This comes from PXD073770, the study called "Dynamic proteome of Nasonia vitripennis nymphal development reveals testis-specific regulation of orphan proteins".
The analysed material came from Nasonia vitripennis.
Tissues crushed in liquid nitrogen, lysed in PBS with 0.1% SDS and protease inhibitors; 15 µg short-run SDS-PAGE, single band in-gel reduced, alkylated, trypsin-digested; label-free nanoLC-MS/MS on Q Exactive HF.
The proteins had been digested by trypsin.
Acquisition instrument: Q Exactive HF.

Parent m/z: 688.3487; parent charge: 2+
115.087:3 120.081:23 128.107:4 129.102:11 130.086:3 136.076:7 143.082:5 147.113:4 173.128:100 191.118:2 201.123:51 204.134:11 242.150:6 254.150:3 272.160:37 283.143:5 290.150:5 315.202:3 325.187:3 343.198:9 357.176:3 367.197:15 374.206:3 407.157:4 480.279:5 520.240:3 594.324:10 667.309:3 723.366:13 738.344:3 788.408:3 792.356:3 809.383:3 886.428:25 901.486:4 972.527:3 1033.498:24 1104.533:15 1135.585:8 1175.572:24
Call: SIAAFYENLYGK
Probability correct: 99%
Formula: C65H94N14O19; Error: +0.6 ppm; Share of listed intensity explained: 89%; Backbone bonds with an ion: 10 of 11; Source protein: Annexin (100113651, A0A7M7GD71); Protein positions: 130-141; Precursor neutral mass: 1374.683 Da; Residues whose order the peaks leave open: S1-I2
Marked peaks:
- y1, 147.113
- y2, 204.134
- y3, 367.197
- y4, 480.279
- y5, 594.324
- y6, 723.366
- y7, 886.428
- y8, 1033.498
- y9, 1104.533
- y10, 1175.572
- b2, 201.123
- b3, 272.160
- b4, 343.198
- y1-18, 129.102
- y1-17, 130.086
- b3-18, 254.150
- b4-18, 325.187
- a2, 173.128
- a4, 315.202
- internal-AA-28, 115.087
- internal-AA, 143.082
- internal-AAF, 290.150
- internal-ENL, 357.176
- internal-YEN, 407.157
- internal-YENL, 520.240
- immonium F, 120.081
- immonium Y, 136.076